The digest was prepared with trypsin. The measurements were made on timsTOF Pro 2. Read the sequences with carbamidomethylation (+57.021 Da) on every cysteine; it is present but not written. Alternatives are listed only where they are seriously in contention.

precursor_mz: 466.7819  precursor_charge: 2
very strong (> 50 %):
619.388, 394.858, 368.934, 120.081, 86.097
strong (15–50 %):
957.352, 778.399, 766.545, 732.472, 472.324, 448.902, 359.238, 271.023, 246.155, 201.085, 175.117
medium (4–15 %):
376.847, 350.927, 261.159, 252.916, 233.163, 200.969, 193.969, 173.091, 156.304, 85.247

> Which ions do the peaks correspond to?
{"175.12": "y1", "246.16": "y2", "359.24": "y3", "472.32": "y4", "619.39": "y5", "732.47": "y6", "201.09": "b2", "173.09": "a2", "233.16": "int(IF-CO)", "261.16": "int(IF)", "86.10": "immonium L/I", "120.08": "immonium F"}

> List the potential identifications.
EAIFLIAR, probability 0.99

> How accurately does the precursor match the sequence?
Using the theoretical m/z of 466.7818, one obtains an error of +0.2 ppm.

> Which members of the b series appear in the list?
b2.

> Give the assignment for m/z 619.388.
The peak at m/z 619.388 is y5: the last 5 residues (FLIAR), charge 1+.

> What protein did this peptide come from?
Choline transporter-like protein (GSPATT00019206001, A0DPQ7), residues 519 to 526.